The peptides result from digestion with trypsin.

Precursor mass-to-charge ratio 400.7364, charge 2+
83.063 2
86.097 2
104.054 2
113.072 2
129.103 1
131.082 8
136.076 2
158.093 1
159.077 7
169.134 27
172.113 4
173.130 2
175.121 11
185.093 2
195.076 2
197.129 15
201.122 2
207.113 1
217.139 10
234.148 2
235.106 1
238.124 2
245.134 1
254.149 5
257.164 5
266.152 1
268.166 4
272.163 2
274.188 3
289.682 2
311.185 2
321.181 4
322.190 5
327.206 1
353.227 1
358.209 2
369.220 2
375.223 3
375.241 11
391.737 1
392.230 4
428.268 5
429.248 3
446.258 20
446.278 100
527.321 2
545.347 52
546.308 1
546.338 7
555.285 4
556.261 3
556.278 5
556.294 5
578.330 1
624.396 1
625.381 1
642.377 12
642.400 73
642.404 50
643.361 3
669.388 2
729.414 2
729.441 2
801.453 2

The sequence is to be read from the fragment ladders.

The precursor has m/z 400.7364 and charge 2+, which gives a neutral mass of 799.458 Da.

Reading from the C-terminal end, the y series starts at water plus a proton (19.018):
y1 175.121: +156.103 = R
y2 274.188: +99.067 = V
y3 375.241: +101.053 = T
y4 446.278: +71.037 = A
y5 545.347: +99.069 = V
y6 642.400: +97.053 = P
y7 729.441: +87.041 = S
How far from the last y ion to MH+? 71.02 = A

The peptide matched here is ASPVATVR; its mass is calculated as 799.455 Da.

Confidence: 0.99
Interpreted peaks: 175.121 is y1; 274.188 is y2; 375.241 is y3; 446.278 is y4; 545.347 is y5; 642.400 is y6; 729.441 is y7; 159.077 is b2; 158.093 is y1-NH3; 257.164 is y2-NH3; 358.209 is y3-NH3; 428.268 is y4-H2O; 429.248 is y4-NH3; 624.396 is y6-H2O; 625.381 is y6-NH3; 238.124 is b3-H2O; 131.082 is a2; 391.737 is prec-H2O(2+); 392.230 is prec-NH3(2+); 169.134 is int. PV-CO; 173.130 is int. TV-CO; 185.093 is int. SP; 197.129 is int. PV; 201.122 is int. TV; 254.149 is int. VAT-H2O; 268.166 is int. PVA; 272.163 is int. VAT; 369.220 is int. PVAT